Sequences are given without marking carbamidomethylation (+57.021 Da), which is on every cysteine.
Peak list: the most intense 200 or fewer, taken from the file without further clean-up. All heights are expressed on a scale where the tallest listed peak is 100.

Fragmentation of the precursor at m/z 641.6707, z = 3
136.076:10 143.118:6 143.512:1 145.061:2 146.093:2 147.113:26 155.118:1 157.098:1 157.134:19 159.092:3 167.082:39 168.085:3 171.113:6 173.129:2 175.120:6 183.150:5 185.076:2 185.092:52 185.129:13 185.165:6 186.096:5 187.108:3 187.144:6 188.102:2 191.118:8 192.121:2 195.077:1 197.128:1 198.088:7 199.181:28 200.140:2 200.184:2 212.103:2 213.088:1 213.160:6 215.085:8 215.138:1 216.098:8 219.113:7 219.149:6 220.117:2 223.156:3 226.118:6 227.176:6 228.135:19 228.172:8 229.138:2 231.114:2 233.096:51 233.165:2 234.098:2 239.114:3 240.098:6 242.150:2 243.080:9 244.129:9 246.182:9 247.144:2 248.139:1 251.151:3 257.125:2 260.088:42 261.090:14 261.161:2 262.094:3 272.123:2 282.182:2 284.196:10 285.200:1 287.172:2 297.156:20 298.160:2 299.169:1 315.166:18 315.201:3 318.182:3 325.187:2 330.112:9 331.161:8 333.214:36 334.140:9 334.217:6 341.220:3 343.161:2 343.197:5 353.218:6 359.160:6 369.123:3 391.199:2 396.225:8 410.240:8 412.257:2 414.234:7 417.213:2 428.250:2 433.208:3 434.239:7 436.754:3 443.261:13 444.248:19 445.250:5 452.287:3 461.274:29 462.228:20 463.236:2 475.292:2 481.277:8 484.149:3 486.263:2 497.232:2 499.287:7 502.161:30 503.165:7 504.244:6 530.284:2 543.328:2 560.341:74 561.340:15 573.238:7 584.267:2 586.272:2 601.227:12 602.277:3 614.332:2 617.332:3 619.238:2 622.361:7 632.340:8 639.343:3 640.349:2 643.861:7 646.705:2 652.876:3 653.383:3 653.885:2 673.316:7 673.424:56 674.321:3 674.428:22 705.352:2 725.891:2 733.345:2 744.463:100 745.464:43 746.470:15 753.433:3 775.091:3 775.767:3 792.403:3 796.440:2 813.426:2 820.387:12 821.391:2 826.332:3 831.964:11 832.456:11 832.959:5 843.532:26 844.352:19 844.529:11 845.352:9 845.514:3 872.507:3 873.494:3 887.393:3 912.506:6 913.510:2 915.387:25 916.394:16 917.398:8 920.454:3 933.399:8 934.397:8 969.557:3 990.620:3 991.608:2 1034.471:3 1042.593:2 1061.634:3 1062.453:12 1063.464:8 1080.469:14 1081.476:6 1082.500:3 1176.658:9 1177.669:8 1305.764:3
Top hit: EMSGDVKDAFVAIVQSVK
Conf.: 99%
Modified residues: none; Chemical formula: C84H139N21O28S; Monoisotopic mass: 1921.9819 Da; Explained intensity: 67%; Bond coverage: 13 of 17; Taxon: Mus musculus
Fragment ions: int(VA-CO) 143.118, int(SG) 145.061, y1 147.113, int(AI-CO) 157.134, int(VA) 171.113, int(AI) 185.129, int(IV-CO) 185.165, int(SV) 187.108, int(QS-CO) 188.102, int(AF-CO) 191.118, int(AF-CO) isotope 192.121, int(QS-H2O) 198.088, int(VQ-CO) 200.140, int(IV) 213.160, int(QS) 216.098, int(AF) 219.113, int(FV-CO) 219.149, int(AF) isotope 220.117, int(VQ) 228.135, y2-H2O 228.172, int(VQ) isotope 229.138, a2 233.096, a2 isotope 234.098, b2-H2O 243.080, int(KD) 244.129, y2 246.182, int(FV) 247.144, int(SGD) 260.088, int(SGD) isotope 261.090, int(SGD) 2nd isotope 262.094, int(GDV) 272.123, int(VAI) 284.196, int(VAI) isotope 285.200, int(KDA) 315.166, y3-H2O 315.201, int(AFV) 318.182, b3-H2O 330.112, y3 333.214, int(DAF) 334.140, y3 isotope 334.217, int(IVQ) 341.220, int(DVK) 343.197, int(AIVQ) 412.257, int(VKDA) 414.234, int(IVQS) 428.250, int(DAFV) 433.208, y4-H2O 443.261, y4-NH3 444.248, y4-NH3 isotope 445.250, y4 461.274, b5-H2O 502.161, b5-H2O isotope 503.165, y5 560.341, y5 isotope 561.340, b6-H2O 601.227, b6 619.238, y6 673.424, y6 isotope 674.428, y7 744.463, y7 isotope 745.464, y7 2nd isotope 746.470, y16 2+ 831.964, y8 843.532, b8-H2O 844.352, y8 isotope 844.529, b8-H2O isotope 845.352, b9-H2O 915.387, b9-H2O isotope 916.394, b9-H2O 2nd isotope 917.398, b9 933.399, b9 isotope 934.397, y10 1061.634, b10-H2O 1062.453, b10-H2O isotope 1063.464, b10 1080.469, b10 isotope 1081.476, y11 1176.658, y11 isotope 1177.669

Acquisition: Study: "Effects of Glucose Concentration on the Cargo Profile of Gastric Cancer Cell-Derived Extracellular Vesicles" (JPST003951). Species: Mus musculus. Experimental condition: strain: GAN-KP gastric cancer cells; material: extracellular vesicles from conditioned medium. For digestion, trypsin was used. Source instrument: Q Exactive.